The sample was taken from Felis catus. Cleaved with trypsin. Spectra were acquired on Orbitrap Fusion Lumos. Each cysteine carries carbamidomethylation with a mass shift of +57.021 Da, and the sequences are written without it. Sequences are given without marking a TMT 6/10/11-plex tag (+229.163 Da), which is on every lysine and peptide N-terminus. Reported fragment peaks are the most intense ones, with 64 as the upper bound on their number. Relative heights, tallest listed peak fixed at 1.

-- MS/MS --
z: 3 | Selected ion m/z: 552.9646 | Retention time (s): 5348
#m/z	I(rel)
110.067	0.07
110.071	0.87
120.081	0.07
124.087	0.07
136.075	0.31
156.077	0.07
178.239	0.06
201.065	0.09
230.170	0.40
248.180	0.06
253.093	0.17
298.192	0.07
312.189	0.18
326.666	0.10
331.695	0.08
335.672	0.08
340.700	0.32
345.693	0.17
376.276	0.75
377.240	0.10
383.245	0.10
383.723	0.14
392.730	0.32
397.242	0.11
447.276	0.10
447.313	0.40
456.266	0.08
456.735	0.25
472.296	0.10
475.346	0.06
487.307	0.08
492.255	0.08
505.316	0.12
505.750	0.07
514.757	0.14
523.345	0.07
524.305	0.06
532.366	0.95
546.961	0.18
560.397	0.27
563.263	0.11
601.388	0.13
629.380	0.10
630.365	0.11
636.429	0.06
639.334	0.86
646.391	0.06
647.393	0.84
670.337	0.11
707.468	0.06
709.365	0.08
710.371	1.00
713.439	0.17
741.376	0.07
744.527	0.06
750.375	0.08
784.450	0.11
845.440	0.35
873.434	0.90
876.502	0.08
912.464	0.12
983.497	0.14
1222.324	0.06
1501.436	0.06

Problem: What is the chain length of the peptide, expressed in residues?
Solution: It has 10 residues.

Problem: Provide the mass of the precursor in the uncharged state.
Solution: 1655.872 Da = 3 × (m/z − 1.00728).

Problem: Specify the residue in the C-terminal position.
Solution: Lysine, written K.

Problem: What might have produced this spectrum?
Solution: FFDAYHN(+0.98)GVK - 0.99

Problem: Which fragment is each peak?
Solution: 110.071 [imm H]; 120.081 [imm F]; 136.075 [imm Y]; 230.170 [cleaved tag]; 253.093 [internal HN(+0.98)]; 376.276 [y1]; 377.240 [b1]; 392.730 [y5++]; 475.346 [y2]; 505.750 [b6++]; 524.305 [b2]; 532.366 [y3]; 546.961 [parent-H2O+++]; 563.263 [b7++]; 629.380 [y4-H2O]; 630.365 [y4-NH3]; 639.334 [b3]; 647.393 [y4]; 710.371 [b4]; 784.450 [y5]; 845.440 [a5]; 873.434 [b5]

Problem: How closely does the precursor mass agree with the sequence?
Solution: The theoretical value, m/z 552.9644, yields a relative error of +0.4 ppm.